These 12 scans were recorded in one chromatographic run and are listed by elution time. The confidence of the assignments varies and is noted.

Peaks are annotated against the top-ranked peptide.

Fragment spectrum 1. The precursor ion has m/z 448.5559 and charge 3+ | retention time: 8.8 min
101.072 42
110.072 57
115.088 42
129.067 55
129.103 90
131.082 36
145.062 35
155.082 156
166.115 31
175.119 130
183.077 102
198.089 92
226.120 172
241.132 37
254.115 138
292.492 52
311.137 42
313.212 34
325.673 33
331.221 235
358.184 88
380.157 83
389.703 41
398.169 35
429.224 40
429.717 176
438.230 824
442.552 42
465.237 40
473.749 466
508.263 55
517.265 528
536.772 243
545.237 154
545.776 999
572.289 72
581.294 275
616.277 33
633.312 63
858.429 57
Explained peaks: {"Imm-Q": 101.07, "AG internal": 129.07, "GS internal": 145.06, "a2": 155.08, "y2(2+)": 166.12, "y1": 175.12, "b2": 183.08, "a3": 226.12, "b3": 254.12, "b4": 311.14, "y2-18": 313.21, "y5(2+)": 325.67, "y2": 331.22, "b5-18": 380.16, "y6(2+)": 389.70, "b5": 398.17, "y3-17": 429.22, "y7-17(2+)": 429.72, "y7(2+)": 438.23, "parent-18(3+)": 442.55, "y8-17(2+)": 465.24, "y8(2+)": 473.75, "y9-18(2+)": 508.26, "y9(2+)": 517.27, "y10-18(2+)": 536.77, "PQFGD internal": 545.24, "y10(2+)": 545.78, "y11-18(2+)": 572.29, "y11(2+)": 581.29, "y5-17": 633.31, "y7-17": 858.43}
Peptide: (pyro)-EAAGSAPQFGDRR (75%)
Neutral mass: 1342.646 Da

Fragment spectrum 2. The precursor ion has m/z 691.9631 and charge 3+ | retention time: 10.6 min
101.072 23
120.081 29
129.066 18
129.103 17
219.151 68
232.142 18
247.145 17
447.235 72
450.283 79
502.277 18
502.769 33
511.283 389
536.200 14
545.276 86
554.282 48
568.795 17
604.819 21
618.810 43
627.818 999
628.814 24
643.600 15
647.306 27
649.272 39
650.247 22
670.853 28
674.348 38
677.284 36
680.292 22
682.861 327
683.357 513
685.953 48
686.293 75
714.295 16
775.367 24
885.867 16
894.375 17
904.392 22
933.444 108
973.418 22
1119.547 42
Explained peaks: {"a2": 101.07, "b2": 129.07, "y2": 232.14, "y7": 647.31, "y19(3+)": 649.27, "y13-18(2+)": 677.28, "parent-18(3+)": 685.95, "y13(2+)": 686.29, "y8": 775.37, "y17-17(2+)": 885.87, "y17(2+)": 894.38, "y19(2+)": 973.42}
Peptide: GAGTSAEETTQVEQGTGAEGR with a calcium ion in place of two protons (+37.947 Da) (unlocalised) (40%)
Neutral mass: 2072.867 Da

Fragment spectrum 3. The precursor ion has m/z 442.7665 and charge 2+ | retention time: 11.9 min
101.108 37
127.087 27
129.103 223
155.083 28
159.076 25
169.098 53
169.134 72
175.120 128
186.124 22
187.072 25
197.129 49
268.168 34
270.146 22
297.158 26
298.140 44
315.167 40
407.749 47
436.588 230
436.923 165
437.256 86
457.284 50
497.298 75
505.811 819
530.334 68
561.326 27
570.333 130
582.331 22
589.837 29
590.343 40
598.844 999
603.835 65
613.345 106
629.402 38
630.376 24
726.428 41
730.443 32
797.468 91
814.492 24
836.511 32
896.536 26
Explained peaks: {"Imm-K": 101.11, "a2": 127.09, "y1-18": 129.10, "b2": 155.08, "y6": 530.33, "y7": 629.40, "y8": 730.44}
Peptide: GPTVAAAVAK (60%)
Neutral mass: 883.518 Da

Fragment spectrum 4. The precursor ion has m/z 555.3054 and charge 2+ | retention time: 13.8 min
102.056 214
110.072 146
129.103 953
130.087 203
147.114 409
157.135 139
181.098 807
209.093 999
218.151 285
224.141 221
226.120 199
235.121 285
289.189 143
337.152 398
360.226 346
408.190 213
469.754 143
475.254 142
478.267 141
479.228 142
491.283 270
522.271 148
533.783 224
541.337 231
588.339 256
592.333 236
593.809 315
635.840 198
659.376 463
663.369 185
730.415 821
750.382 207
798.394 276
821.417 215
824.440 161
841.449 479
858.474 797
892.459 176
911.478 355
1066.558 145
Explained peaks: {"y1-18": 129.10, "y1-17": 130.09, "y1": 147.11, "T(-h2o)P internal": 181.10, "y2": 218.15, "a3": 224.14, "PQ internal": 226.12, "y3": 289.19, "y4": 360.23, "y10-17(2+)": 469.75, "y5": 475.25, "y10(2+)": 478.27, "b6": 522.27, "y6": 588.34, "y7": 659.38, "y8": 730.42, "b8": 750.38, "b9": 821.42, "y9-17": 841.45, "y9": 858.47, "b10": 892.46}
Peptide: AT(-h2o)PQAALDAAAK (90%)
Error: +7.7 ppm
Explained intensity: 60%
Bond coverage: 10 of 11
Neutral mass: 1108.596 Da

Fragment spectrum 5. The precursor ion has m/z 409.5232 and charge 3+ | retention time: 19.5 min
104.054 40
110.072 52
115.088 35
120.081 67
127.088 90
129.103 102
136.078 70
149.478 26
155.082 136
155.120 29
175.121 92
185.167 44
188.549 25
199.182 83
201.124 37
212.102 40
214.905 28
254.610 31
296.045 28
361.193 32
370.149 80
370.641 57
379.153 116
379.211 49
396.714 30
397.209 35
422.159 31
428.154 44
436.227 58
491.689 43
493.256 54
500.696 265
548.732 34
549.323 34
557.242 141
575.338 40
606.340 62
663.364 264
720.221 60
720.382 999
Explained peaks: {"Imm-F": 120.08, "y1": 175.12, "a2": 199.18, "y6-18(2+)": 370.15, "y6-17(2+)": 370.64, "y6(2+)": 379.15, "y7-17(2+)": 428.15, "y3": 436.23, "y9-18(2+)": 491.69, "y4": 493.26, "y9(2+)": 500.70, "y10-17(2+)": 548.73, "y10(2+)": 557.24}
Peptide: LIGADPEGFNR, carrying a calcium ion in place of two protons (+37.947 Da) at an undetermined site (90%)
Neutral mass: 1225.548 Da

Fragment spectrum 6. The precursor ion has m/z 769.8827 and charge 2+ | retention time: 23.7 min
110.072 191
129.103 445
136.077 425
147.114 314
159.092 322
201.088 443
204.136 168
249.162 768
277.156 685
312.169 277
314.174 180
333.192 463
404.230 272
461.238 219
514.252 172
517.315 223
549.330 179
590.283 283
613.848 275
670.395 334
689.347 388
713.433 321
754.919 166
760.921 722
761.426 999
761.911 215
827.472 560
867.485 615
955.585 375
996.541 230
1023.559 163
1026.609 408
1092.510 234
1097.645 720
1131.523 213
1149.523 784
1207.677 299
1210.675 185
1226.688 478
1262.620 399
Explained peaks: {"y1-18": 129.10, "Imm-Y": 136.08, "y1": 147.11, "Imm-W": 159.09, "y2": 204.14, "a2": 249.16, "b2": 277.16, "y5": 461.24, "y6": 590.28, "y7": 689.35, "y10": 1092.51, "y11-18": 1131.52, "y11": 1149.52, "y12": 1262.62}
Peptide: LYIGGQW(diox)VEGAEGK (85%)
Error: +6.2 ppm
Explained intensity: 37%
Bond coverage: 8 of 13
Neutral mass: 1537.751 Da

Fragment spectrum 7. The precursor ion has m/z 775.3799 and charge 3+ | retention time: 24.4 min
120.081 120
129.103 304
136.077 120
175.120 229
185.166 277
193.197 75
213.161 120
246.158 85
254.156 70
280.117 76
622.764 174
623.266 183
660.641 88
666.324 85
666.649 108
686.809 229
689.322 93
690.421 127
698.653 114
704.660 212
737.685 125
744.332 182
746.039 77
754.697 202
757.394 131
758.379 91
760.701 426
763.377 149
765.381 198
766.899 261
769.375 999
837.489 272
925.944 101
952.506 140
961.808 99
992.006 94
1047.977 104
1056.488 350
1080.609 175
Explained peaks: {"Imm-F": 120.08, "Imm-Y": 136.08, "y1": 175.12, "a2": 185.17, "b2": 213.16, "b11(2+)": 622.76, "b11(2+) 13C": 623.27, "b12(2+)": 686.81, "y12(2+)": 689.32, "y6": 690.42, "y18(3+)": 704.66, "y19(3+)": 737.69, "b13(2+)": 744.33, "parent-18(3+)": 769.38, "y7": 837.49, "y16-18(2+)": 925.94, "y8": 952.51, "y18-17(2+)": 1047.98, "y18(2+)": 1056.49, "y9": 1080.61}
Peptide: IVDQEKYASGDKDFTSILTR with a calcium ion in place of two protons (+37.947 Da) (unlocalised) (40%)
Neutral mass: 2323.118 Da

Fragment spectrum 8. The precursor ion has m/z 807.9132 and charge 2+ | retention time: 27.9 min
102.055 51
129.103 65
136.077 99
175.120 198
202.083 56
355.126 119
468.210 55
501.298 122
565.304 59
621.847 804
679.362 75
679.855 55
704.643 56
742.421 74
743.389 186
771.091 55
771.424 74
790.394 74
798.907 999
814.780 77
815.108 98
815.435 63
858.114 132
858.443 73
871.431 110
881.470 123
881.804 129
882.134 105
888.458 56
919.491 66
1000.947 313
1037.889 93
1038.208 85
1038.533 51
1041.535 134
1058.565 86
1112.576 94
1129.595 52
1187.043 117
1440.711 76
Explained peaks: {"a1": 102.06, "y1": 175.12, "b3-18": 355.13, "b4-18": 468.21, "y10(2+)": 565.30, "y11(2+)": 621.85, "y12(2+)": 679.36, "y13(2+)": 743.39, "parent-18(2+)": 798.91, "y7-17": 871.43, "y7": 888.46, "y9-17": 1041.54, "y9": 1058.57, "y10-17": 1112.58, "y10": 1129.60, "b13": 1440.71}
Peptide: EQDLAGLGEEELRR (99%)
Error: +6.8 ppm
Explained intensity: 58%
Bond coverage: 7 of 13
Neutral mass: 1613.812 Da

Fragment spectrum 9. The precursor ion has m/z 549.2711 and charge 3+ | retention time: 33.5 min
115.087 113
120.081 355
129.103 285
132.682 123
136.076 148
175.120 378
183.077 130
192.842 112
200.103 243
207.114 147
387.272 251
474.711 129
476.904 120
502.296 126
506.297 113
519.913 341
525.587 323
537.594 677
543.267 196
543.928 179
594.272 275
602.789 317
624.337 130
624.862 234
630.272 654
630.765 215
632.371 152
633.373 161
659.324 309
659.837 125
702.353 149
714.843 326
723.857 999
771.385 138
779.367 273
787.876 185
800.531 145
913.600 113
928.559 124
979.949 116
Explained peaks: {"Imm-Y": 136.08, "y1": 175.12, "b2-17": 183.08, "b2": 200.10, "y3": 387.27, "y13(3+)": 525.59, "parent-18(3+)": 543.27, "y10-17(2+)": 594.27, "y10(2+)": 602.79, "y11(2+)": 659.32, "y12-18(2+)": 714.84, "y12(2+)": 723.86, "y13-17(2+)": 779.37, "y13(2+)": 787.88}
Peptide: AQEIYGYLPADVLR with a calcium ion in place of two protons (+37.947 Da); the site is not settled (40%)
Neutral mass: 1644.791 Da

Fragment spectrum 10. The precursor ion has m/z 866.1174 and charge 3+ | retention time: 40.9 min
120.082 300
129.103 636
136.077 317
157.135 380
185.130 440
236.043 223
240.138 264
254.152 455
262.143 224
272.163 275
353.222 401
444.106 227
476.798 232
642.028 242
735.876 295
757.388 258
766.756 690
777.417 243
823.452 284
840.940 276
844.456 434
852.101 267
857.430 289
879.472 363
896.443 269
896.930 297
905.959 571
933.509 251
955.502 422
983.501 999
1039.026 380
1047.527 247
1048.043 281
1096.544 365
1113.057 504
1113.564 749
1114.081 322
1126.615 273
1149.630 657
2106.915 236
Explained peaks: {"Imm-F": 120.08, "y1-18": 129.10, "a2": 157.14, "b2": 185.13, "b3-18": 254.15, "y2": 262.14, "b3": 272.16, "b4-18": 353.22, "y14(2+)": 840.94, "y17(2+)": 983.50, "y18-17(2+)": 1039.03, "y18(2+)": 1047.53, "y19(2+)": 1113.06, "y19(2+) 13C": 1113.56}
Peptide: IASVMQGVESNFDTDLFRPIIDK isolated at M+1 (90%)
Explained intensity: 42%
Bond coverage: 7 of 22
Neutral mass: 2595.330 Da (M+1 peak)

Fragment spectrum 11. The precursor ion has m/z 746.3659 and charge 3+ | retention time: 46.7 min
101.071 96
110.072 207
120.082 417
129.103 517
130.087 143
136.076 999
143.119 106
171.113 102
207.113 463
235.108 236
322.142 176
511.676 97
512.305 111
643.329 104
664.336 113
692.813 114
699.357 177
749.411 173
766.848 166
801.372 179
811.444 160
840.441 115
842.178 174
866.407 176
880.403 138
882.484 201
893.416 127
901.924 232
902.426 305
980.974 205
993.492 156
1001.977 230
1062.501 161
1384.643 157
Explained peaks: {"Imm-Q": 101.07, "Imm-F": 120.08, "y1-18": 129.10, "y1-17": 130.09, "Imm-Y": 136.08, "a2": 207.11, "b2": 235.11, "b3": 322.14, "y13(2+)": 692.81, "y7": 749.41, "y16(2+)": 866.41, "y17-17(2+)": 893.42, "y17(2+)": 901.92, "y17(2+) 13C": 902.43, "y19(2+)": 1001.98}
Peptide: YASLATVFPDAADQLFEAAAK and a potassium ion in place of a proton (+37.956 Da), position not fixed by the fragments (40%)
Neutral mass: 2236.076 Da

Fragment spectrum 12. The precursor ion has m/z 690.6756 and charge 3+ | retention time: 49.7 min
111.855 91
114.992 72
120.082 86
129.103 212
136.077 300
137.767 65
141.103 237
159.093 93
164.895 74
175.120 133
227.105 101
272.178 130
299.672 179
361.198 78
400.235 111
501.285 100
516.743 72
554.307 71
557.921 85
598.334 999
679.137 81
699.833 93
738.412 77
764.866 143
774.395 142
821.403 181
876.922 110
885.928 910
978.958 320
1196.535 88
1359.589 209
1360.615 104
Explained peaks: {"Imm-Y": 136.08, "Imm-W": 159.09, "y1": 175.12, "a2": 272.18, "y5(2+)": 299.67, "y3": 400.24, "y4": 501.29, "y5": 598.33, "y13(2+)": 764.87, "y14(2+)": 821.40, "y15-18(2+)": 876.92, "y15(2+)": 885.93, "y16(2+)": 978.96, "b10": 1196.54, "b11": 1359.59}
Peptide: IWELMDAIDSYIPTPQR and a sodium ion in place of a proton (+21.982 Da), position not fixed by the fragments (90%)
Neutral mass: 2069.005 Da

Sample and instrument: The analysed material came from Acididesulfobacillus acetoxydans. Sample conditions: strain: DSM 29876; material: cells; medium: anoxic basal medium with glycerol and yeast extract; time: mid-exponential phase; treatment: nitrate as electron acceptor (20 mM nitrate). Proteolytic enzyme: trypsin. Which instrument and fragmentation? Orbitrap Exploris 480 and HCD.